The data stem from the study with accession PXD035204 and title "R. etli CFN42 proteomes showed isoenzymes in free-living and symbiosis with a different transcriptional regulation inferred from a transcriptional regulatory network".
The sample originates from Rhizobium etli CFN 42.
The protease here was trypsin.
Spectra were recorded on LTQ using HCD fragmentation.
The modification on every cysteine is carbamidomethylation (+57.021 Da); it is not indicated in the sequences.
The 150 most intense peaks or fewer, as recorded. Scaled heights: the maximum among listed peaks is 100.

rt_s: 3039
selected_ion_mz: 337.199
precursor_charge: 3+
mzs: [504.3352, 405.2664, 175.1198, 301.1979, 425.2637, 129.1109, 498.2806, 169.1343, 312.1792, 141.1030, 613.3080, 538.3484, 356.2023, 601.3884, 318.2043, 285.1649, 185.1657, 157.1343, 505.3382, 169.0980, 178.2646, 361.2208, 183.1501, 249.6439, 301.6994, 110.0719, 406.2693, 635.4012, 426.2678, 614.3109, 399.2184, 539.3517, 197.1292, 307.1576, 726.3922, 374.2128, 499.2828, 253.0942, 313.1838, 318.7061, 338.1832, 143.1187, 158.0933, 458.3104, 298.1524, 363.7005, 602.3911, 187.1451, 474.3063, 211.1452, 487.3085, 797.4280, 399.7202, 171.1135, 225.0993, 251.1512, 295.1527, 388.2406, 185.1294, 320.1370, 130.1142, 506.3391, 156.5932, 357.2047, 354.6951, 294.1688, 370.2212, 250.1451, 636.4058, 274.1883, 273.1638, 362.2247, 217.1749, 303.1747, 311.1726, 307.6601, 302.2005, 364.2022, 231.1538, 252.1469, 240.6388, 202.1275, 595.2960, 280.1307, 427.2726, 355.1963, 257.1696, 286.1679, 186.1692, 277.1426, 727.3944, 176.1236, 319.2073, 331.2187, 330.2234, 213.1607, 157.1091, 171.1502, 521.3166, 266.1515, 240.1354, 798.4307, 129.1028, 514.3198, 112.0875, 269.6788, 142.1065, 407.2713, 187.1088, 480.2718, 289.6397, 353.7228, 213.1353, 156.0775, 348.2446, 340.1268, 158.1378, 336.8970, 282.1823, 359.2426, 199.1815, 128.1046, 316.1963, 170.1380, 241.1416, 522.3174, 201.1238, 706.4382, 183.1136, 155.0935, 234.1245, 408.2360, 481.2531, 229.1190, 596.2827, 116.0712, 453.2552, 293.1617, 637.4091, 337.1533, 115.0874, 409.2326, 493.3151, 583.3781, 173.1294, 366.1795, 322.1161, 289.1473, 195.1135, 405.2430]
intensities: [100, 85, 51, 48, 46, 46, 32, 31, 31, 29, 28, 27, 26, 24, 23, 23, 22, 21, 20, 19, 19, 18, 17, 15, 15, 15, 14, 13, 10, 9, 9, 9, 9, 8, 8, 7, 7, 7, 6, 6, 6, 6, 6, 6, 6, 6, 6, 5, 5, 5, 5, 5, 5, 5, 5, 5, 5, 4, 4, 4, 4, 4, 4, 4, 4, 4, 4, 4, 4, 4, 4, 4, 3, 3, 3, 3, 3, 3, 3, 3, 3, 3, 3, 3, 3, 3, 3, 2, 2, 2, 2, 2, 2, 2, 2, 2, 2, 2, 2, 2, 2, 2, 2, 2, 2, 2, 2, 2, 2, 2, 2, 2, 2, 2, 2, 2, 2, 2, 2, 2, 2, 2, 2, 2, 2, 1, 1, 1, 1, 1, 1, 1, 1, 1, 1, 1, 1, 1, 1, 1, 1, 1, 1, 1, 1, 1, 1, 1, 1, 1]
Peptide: LVALDHSVR
Assignment confidence: 0.99
Could also be: -
Mods: none
Formula: C44H76N14O13
Matched intensity: 24%
Bond coverage: 7 of 8
Source protein: Probable menaquinone biosynthesis methyltransferase protein (RHE_CH02647, Q2K6W8)
Position in protein: 145-153
Protein's organism: Rhizobium etli
Order not shown by the fragments: L1-V2
Explained peaks: 110.07 [immonium H], 112.09 [immonium R-NH3], 157.11 [y1-H2O], 158.09 [y1-NH3], 175.12 [y1], 176.12 [y1 13C], 185.17 [a2], 186.17 [a2 13C], 213.16 [b2], 240.64 [y4-H2O++], 241.14 [y4-H2O++ 13C], 249.64 [y4++], 250.15 [y4++ 13C], 274.19 [y2], 298.15 [y5-H2O++], 307.16 [y5++], 307.66 [y5++ 13C], 322.12 [int DHS-H2O], 340.13 [int DHS], 354.70 [y6-H2O++], 355.20 [y6-H2O++ 13C], 361.22 [y3], 362.22 [y3 13C], 363.70 [y6++], 364.20 [y6++ 13C], 366.18 [int LDH], 399.22 [y7++], 399.72 [y7++ 13C], 409.23 [b8-H2O++], 480.27 [y4-H2O], 481.25 [y4-NH3], 498.28 [y4], 499.28 [y4 13C], 595.30 [y5-H2O], 596.28 [y5-NH3], 613.31 [y5], 614.31 [y5 13C], 726.39 [y6], 727.39 [y6 13C], 797.43 [y7], 798.43 [y7 13C]